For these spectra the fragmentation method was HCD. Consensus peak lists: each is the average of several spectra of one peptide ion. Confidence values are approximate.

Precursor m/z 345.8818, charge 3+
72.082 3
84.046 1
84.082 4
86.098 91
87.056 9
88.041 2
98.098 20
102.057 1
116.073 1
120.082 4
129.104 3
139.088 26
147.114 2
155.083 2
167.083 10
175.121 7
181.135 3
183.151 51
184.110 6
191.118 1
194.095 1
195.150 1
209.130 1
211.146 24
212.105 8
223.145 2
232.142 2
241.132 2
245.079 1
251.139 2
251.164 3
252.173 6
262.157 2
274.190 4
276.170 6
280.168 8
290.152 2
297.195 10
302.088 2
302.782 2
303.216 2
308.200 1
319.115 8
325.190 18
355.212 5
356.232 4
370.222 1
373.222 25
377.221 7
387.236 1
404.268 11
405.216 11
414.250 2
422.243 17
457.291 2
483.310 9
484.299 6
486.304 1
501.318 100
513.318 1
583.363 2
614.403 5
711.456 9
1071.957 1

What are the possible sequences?
1. (cam)-GPIPLPTRK (prob. 0.99)

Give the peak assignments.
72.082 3 none
84.046 1 none
84.082 4 K-NH3 immonium
86.098 91 L/I immonium
87.056 9 a1
88.041 2 none
98.098 20 none
102.057 1 none
116.073 1 none
120.082 4 none
129.104 3 y1-H2O
139.088 26 none
147.114 2 y1
155.083 2 none
167.083 10 none
175.121 7 none
181.135 3 none
183.151 51 internal PI-CO
184.110 6 a2
191.118 1 none
194.095 1 b2-H2O
195.150 1 none
209.130 1 none
211.146 24 internal PI
212.105 8 b2
223.145 2 none
232.142 2 none
241.132 2 none
245.079 1 none
251.139 2 none
251.164 3 y4^2+
252.173 6 none
262.157 2 none
274.190 4 none
276.170 6 none
280.168 8 none
290.152 2 none
297.195 10 a3
302.088 2 none
302.782 2 none
303.216 2 y2
308.200 1 internal PIP
319.115 8 none
325.190 18 b3
355.212 5 internal PTR
356.232 4 y6^2+
370.222 1 none
373.222 25 none
377.221 7 none
387.236 1 y3-NH3
404.268 11 y3
405.216 11 none
414.250 2 none
422.243 17 b4
457.291 2 none
483.310 9 y4-H2O
484.299 6 none
486.304 1 none
501.318 100 y4
513.318 1 none
583.363 2 none
614.403 5 y5
711.456 9 y6
1071.957 1 none

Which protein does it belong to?
Small ribosomal subunit protein uS10 (rpsJ, P0A7R5), residues 38 to 46.

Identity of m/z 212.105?
The annotation at m/z 212.105 is b2, which stands for the first 2 residues (GP), charge 1+.

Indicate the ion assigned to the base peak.
At m/z 501.318: y4, corresponding to the last 4 residues (PTRK), charge 1+.